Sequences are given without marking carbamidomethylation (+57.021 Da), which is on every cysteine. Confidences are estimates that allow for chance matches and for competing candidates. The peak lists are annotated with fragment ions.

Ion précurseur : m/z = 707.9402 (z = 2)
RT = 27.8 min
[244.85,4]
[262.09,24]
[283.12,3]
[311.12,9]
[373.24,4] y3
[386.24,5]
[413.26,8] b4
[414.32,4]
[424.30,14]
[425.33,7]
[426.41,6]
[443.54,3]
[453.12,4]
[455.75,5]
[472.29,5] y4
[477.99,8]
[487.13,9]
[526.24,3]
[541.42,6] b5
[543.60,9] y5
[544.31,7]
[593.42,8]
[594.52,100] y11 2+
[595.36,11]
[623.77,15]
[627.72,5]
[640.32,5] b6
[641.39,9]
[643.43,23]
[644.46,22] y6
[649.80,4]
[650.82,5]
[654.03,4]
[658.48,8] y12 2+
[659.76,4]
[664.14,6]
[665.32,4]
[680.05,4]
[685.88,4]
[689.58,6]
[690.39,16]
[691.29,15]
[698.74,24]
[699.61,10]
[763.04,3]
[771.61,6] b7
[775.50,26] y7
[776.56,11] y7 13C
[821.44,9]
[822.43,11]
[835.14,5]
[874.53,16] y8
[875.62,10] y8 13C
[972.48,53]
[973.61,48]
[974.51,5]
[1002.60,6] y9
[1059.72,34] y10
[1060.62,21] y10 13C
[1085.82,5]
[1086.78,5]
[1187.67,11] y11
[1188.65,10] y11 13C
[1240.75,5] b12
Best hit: VKKGQVMTAVVVR [99%]
Mods: none
Calculated mass: 1413.8490 Da
Intensity explained: 43%
Bond coverage: 11 of 12
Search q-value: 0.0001
Order taken from the database: none

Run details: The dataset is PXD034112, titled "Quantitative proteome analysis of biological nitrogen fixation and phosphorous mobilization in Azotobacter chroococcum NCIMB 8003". Cells washed in phosphate buffer, sonicated, proteins precipitated with 2D Clean-Up kit, resuspended in urea buffer; label-free LC-MS/MS on Orbitrap Fusion. Proteins were proteolysed with trypsin. Instrument: Orbitrap Fusion; fragmentation: CID. Fragment m/z values are accurate only to about 0.5.